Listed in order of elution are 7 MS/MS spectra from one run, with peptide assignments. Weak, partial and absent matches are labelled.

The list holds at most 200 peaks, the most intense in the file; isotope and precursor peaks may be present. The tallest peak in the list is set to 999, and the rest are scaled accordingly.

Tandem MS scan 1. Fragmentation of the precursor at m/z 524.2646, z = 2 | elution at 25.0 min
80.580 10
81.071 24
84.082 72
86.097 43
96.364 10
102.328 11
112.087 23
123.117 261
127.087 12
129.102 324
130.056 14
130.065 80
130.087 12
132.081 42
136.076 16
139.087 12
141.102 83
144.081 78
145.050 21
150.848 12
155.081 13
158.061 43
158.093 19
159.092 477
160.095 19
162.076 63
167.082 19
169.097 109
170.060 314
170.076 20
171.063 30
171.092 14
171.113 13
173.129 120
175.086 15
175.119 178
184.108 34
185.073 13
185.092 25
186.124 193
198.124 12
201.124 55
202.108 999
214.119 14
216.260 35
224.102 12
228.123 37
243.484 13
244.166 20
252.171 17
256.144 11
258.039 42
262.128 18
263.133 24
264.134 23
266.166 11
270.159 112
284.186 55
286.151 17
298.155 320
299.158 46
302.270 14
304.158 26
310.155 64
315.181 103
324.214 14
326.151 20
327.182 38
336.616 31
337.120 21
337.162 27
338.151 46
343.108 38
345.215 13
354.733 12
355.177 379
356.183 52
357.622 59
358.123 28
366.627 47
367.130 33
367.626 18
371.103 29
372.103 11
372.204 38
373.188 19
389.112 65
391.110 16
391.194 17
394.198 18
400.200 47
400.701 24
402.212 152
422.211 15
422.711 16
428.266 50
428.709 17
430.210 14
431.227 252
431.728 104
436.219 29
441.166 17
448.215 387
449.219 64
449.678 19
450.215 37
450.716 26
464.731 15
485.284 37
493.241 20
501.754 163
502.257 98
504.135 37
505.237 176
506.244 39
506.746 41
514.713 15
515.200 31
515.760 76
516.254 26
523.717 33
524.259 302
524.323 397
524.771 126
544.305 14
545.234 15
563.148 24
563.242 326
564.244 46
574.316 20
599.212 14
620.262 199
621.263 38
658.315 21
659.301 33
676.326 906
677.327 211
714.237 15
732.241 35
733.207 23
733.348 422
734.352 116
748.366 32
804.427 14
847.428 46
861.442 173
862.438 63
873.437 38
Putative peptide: WK(+57.02)IDGSER 75%
Interpreted peaks: 175.12 (y1), 304.16 (y2), 391.19 (y3), 448.22 (y4), 563.24 (y5), 676.33 (y6), 861.44 (y7), 431.23 (y7 2+), 372.20 (b2), 485.28 (b3), 158.09 (y1-NH3), 286.15 (y2-H2O), 545.23 (y5-H2O), 658.32 (y6-H2O), 659.30 (y6-NH3), 422.71 (y7-NH3 2+), 355.18 (b2-NH3), 86.10 (Imm-L/I), 112.09 (Imm-R-NH3), 159.09 (Imm-W), 160.10 (Imm-W 13C), 356.18 (b2-NH3 13C), 431.73 (y7 2+ 13C), 449.22 (y4 13C), 564.24 (y5 13C), 677.33 (y6 13C), 862.44 (y7 13C)

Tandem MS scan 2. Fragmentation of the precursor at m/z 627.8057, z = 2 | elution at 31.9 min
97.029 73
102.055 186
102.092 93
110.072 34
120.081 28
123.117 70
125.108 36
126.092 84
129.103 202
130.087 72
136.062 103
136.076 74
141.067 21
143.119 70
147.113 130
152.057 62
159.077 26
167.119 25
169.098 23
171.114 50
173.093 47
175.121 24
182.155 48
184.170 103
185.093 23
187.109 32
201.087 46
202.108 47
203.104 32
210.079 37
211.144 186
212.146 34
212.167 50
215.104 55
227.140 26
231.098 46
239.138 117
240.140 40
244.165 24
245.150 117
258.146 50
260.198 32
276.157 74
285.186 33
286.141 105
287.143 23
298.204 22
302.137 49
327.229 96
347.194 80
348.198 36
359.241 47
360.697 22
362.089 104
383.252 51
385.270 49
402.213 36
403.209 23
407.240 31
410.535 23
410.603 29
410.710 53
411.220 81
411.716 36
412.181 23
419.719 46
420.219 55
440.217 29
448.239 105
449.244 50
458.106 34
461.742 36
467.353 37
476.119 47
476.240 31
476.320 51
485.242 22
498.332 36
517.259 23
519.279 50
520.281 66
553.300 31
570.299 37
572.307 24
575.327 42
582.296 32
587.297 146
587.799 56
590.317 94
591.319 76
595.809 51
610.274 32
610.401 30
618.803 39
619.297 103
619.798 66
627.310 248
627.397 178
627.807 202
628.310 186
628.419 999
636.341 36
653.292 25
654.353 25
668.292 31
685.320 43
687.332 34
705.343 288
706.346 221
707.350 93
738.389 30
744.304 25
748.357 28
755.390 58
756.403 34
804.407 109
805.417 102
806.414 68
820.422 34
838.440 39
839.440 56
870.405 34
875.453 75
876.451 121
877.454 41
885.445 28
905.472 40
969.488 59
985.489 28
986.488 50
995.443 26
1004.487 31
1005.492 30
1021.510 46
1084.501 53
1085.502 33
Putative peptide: (+42.01)-KDVDNAYM(+15.99)IK 55% or K(+42.01)DVDNAYM(+15.99)IK 35%
Too few site-determining ions to place the modification firmly.
Interpreted peaks (best match): 147.11 (y1), 260.20 (y2), 407.24 (y3), 570.30 (y4), 755.39 (y6), 870.41 (y7), 969.49 (y8), 485.24 (y8 2+), 1084.50 (y9), 171.11 (b1), 286.14 (b2), 685.32 (b6), 129.10 (y1-H2O), 130.09 (y1-NH3), 806.41 (y7-CH4SO), 905.47 (y8-CH4SO), 476.24 (y8-H2O 2+), 668.29 (b6-NH3), 143.12 (a1), 258.15 (a2), 595.81 (prec-CH4SO 2+), 618.80 (prec-H2O 2+), 619.30 (prec-NH3 2+), 627.81 (prec 2+), 136.08 (Imm-Y), 287.14 (b2 13C), 619.80 (prec-NH3 2+ 13C), 628.31 (prec 2+ 13C), 1085.50 (y9 13C)

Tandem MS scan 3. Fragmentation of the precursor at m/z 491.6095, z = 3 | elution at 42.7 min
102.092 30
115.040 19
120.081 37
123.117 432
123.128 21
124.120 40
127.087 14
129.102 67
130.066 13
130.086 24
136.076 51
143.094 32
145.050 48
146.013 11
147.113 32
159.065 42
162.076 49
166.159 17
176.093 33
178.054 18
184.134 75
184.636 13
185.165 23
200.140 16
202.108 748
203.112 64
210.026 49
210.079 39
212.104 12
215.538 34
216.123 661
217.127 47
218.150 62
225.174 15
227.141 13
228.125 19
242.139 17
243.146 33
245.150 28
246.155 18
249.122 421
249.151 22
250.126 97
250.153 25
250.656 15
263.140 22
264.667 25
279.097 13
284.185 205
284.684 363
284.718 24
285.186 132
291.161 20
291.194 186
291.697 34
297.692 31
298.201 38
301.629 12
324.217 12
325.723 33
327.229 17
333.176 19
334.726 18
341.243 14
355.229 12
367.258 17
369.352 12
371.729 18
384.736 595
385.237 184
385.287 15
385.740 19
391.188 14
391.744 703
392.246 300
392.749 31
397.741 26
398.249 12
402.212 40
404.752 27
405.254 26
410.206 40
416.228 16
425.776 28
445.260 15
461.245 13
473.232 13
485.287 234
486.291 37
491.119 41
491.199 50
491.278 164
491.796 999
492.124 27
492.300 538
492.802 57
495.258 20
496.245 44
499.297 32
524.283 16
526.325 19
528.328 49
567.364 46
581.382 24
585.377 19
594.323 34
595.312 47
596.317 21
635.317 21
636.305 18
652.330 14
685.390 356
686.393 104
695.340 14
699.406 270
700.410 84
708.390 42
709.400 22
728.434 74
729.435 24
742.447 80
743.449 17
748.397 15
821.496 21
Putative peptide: (+26.02)-QGKSPQLLVYDAK 40%
Interpreted peaks: 147.11 (y1), 218.15 (y2), 333.18 (y3), 496.25 (y4), 595.31 (y5), 708.39 (y6), 212.10 (b2), 524.28 (b5), 652.33 (b6), 129.10 (y1-H2O), 130.09 (y1-NH3), 200.14 (y2-H2O), 410.21 (b4-NH3), 635.32 (b6-NH3), 748.40 (b7-NH3), 127.09 (a1), 136.08 (Imm-Y), 596.32 (y5 13C)

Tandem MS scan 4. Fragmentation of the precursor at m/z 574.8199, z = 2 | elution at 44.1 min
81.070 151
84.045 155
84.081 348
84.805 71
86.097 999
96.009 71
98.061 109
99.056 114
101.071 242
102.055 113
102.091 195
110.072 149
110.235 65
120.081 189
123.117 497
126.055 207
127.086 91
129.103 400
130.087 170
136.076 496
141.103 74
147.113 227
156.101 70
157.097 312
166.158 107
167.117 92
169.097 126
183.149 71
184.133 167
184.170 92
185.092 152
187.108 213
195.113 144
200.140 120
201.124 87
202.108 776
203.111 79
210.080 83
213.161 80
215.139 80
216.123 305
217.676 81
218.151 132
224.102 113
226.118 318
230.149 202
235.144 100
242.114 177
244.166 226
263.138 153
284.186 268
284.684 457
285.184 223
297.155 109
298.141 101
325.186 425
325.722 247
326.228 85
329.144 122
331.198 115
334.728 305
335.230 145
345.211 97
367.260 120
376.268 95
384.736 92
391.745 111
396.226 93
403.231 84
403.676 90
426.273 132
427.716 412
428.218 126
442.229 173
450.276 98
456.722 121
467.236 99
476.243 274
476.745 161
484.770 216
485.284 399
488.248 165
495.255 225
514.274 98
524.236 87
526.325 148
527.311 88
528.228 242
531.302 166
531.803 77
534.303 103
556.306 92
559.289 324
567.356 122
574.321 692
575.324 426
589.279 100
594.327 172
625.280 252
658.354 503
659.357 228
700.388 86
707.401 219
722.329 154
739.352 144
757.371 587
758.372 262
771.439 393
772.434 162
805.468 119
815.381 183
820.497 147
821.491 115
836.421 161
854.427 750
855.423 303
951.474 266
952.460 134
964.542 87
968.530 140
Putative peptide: no peptide assigned

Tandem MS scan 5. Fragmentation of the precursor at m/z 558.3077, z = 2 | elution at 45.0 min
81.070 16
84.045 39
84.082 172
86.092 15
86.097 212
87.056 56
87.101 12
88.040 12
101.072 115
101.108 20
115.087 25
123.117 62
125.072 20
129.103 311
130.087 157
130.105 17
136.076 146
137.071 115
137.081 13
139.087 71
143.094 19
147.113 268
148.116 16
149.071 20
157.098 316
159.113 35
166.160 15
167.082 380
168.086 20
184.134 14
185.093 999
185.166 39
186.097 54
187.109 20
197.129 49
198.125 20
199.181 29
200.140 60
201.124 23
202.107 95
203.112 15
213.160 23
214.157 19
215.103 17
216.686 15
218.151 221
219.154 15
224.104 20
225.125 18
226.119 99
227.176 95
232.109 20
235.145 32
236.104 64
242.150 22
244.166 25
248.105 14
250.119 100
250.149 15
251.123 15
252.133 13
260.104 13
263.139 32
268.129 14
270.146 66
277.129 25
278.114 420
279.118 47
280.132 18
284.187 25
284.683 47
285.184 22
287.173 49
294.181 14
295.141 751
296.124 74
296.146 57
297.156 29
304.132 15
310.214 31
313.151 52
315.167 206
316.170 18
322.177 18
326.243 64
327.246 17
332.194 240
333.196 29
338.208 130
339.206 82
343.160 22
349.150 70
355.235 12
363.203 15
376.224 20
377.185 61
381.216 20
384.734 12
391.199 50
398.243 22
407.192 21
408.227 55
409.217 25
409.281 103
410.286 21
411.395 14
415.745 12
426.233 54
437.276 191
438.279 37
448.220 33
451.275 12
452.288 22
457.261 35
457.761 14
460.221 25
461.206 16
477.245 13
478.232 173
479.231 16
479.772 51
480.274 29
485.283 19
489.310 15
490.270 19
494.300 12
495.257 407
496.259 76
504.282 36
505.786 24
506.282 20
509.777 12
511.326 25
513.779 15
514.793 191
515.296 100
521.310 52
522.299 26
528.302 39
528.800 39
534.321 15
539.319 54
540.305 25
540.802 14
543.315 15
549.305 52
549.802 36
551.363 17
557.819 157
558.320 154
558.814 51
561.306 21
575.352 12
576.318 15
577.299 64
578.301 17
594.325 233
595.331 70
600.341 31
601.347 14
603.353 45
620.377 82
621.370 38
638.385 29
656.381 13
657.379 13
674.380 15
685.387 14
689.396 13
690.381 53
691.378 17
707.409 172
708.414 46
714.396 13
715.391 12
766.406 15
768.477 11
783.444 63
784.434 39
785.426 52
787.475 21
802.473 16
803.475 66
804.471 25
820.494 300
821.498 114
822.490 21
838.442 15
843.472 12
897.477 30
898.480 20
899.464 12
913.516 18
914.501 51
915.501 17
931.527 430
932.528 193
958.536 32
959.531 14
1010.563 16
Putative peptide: SPQ(-17.03)LLVYNAK 70%
Interpreted peaks: 147.11 (y1), 218.15 (y2), 332.19 (y3), 495.26 (y4), 594.33 (y5), 707.41 (y6), 820.49 (y7), 931.53 (y8), 514.79 (y9 2+), 185.09 (b2), 296.12 (b3), 522.30 (b5), 129.10 (y1-H2O), 130.09 (y1-NH3), 200.14 (y2-H2O), 201.12 (y2-NH3), 315.17 (y3-NH3), 477.25 (y4-H2O), 478.23 (y4-NH3), 577.30 (y5-NH3), 690.38 (y6-NH3), 803.48 (y7-NH3), 914.50 (y8-NH3), 167.08 (b2-H2O), 278.11 (b3-H2O), 391.20 (b4-H2O), 504.28 (b5-H2O), 603.35 (b6-H2O), 157.10 (a2), 268.13 (a3), 494.30 (a5), 549.31 (prec-H2O 2+), 185.17 (internal LV-CO), 197.13 (internal Q(-17.03)L-CO), 199.18 (internal LL-CO), 213.16 (internal LV), 225.13 (internal Q(-17.03)L), 227.18 (internal LL), 235.15 (internal VY-CO), 263.14 (internal VY), 322.18 (internal PQ(-17.03)L), 326.24 (internal LLV), 338.21 (internal Q(-17.03)LL), 349.15 (internal YNA), 376.22 (internal LVY), 377.19 (internal VYN), 437.28 (internal Q(-17.03)LLV), 448.22 (internal VYNA), 489.31 (internal LLVY), 490.27 (internal LVYN), 84.08 (Imm-K-NH3), 86.10 (Imm-L/I), 87.06 (Imm-N), 101.11 (Imm-K), 136.08 (Imm-Y), 87.10 (Imm-L/I 13C), 130.11 (y1-H2O 13C), 137.08 (Imm-Y 13C), 148.12 (y1 13C), 168.09 (b2-H2O 13C), 186.10 (b2 13C), 219.15 (y2 13C), 279.12 (b3-H2O 13C), 316.17 (y3-NH3 13C), 327.25 (internal LLV 13C), 333.20 (y3 13C), 438.28 (internal Q(-17.03)LLV 13C), 479.23 (y4-NH3 13C), 496.26 (y4 13C), 515.30 (y9 2+ 13C), 549.80 (prec-H2O 2+ 13C), 578.30 (y5-NH3 13C), 595.33 (y5 13C), 691.38 (y6-NH3 13C), 708.41 (y6 13C), 804.47 (y7-NH3 13C), 821.50 (y7 13C), 915.50 (y8-NH3 13C), 932.53 (y8 13C)

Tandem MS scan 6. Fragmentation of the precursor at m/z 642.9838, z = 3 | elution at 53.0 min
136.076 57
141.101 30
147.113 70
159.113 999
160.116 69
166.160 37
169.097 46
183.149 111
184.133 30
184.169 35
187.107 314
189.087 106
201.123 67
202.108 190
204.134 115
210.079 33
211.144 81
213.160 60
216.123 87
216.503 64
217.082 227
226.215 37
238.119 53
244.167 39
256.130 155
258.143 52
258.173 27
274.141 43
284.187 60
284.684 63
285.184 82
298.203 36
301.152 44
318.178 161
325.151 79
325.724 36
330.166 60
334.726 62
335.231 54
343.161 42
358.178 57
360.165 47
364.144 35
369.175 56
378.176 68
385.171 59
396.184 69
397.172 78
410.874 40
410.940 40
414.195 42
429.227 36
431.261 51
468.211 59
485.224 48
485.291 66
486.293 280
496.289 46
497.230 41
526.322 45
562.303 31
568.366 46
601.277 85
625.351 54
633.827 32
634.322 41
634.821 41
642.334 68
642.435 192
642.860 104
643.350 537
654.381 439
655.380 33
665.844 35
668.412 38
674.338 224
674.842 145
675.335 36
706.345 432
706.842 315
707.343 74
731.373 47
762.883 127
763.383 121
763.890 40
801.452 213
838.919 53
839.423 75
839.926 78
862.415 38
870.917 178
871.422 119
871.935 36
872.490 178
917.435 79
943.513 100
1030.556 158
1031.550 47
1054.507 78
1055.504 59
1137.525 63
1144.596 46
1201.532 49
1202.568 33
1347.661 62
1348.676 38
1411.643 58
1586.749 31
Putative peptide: SVSELPIM(+15.99)HQD(+57.02)WLNGK 65% or SVSELPIM(+15.99)H(+57.02)QDWLNGK 5%
Too few site-determining ions to place the modification firmly.
Interpreted peaks (best match): 147.11 (y1), 204.13 (y2), 318.18 (y3), 431.26 (y4), 917.44 (y7), 1054.51 (y8), 1201.53 (y9), 601.28 (y9 2+), 706.35 (y11 2+), 762.88 (y12 2+), 870.92 (y14 2+), 187.11 (b2), 274.14 (b3), 862.42 (b14 2+), 301.15 (y3-NH3), 838.92 (y14-CH4SO 2+), 169.10 (b2-H2O), 256.13 (b3-H2O), 385.17 (b4-H2O), 159.11 (a2), 330.17 (internal SEL), 358.18 (internal PIM(+15.99)), 160.12 (a2 13C), 706.84 (y11 2+ 13C), 707.34 (y11 2+ 13C2), 763.38 (y12 2+ 13C), 763.89 (y12 2+ 13C2), 839.42 (y14-CH4SO 2+ 13C), 839.93 (y14-CH4SO 2+ 13C2), 871.42 (y14 2+ 13C), 1055.50 (y8 13C)

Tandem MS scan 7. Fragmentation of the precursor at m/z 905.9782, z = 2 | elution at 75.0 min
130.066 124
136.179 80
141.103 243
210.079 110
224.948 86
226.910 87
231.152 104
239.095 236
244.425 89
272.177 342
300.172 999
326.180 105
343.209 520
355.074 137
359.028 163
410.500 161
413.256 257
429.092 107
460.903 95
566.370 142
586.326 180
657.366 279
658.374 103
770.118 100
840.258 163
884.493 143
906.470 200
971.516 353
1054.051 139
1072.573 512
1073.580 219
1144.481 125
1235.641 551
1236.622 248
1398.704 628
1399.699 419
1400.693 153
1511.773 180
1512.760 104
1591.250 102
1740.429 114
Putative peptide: LWIYYTSNLASGVPAR 75%
Interpreted peaks: 343.21 (y3), 586.33 (y6), 657.37 (y7), 884.49 (y9), 971.52 (y10), 1072.57 (y11), 1235.64 (y12), 1398.70 (y13), 1511.77 (y14), 300.17 (b2), 413.26 (b3), 326.18 (y3-NH3), 272.18 (a2), 658.37 (y7 13C), 1073.58 (y11 13C), 1399.70 (y13 13C), 1400.69 (y13 13C2)

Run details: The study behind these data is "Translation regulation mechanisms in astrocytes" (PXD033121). Organism(s): Mus musculus. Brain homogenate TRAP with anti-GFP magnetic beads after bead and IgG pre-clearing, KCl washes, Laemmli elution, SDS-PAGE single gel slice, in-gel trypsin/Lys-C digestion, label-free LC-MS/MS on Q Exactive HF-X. Digestion protease: trypsin. Method used for fragmentation: HCD.